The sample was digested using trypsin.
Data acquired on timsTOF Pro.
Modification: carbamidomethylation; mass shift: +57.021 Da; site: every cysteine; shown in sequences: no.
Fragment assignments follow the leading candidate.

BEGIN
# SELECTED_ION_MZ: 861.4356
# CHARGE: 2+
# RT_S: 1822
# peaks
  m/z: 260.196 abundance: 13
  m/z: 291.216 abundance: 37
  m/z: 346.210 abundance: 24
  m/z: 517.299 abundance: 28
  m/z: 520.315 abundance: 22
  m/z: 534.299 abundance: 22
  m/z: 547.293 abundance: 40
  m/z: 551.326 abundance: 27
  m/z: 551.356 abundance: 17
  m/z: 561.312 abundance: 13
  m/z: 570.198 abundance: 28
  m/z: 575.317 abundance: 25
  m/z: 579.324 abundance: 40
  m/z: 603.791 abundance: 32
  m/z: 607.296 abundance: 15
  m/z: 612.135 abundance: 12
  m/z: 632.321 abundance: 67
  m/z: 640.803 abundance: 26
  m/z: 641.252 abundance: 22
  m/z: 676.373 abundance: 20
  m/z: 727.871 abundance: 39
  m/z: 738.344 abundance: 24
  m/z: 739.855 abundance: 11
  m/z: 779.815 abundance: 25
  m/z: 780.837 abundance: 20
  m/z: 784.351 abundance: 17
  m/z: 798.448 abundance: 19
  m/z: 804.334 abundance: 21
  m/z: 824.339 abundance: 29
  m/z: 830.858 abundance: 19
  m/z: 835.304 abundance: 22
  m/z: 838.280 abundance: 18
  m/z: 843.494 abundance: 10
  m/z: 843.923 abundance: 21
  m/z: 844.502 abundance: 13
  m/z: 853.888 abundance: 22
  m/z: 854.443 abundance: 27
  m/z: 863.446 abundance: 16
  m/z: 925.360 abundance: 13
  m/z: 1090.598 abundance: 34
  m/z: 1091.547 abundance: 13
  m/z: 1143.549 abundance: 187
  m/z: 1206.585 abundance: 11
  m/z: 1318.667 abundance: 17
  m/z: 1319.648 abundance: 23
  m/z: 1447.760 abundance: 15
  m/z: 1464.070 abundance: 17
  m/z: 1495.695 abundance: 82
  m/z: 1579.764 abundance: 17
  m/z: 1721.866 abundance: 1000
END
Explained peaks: y4 at 517.299; y5 at 632.321; y10 at 1143.549; y11^2 at 640.803; y13 at 1495.695; b5 at 579.324; b6 at 676.373; b12 at 1318.667; b5-H2O at 561.312; a5 at 551.326; precursor at 1721.866
Top hit: LIQSHPEAVDDIQEK
Match confidence: 0.99
Mods: none
Calculated monoisotopic mass: 1720.8632 Da
Explained intensity: 65%
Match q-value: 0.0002
Order not shown by the fragments: Q3-S4, E7-D10, Q13-K15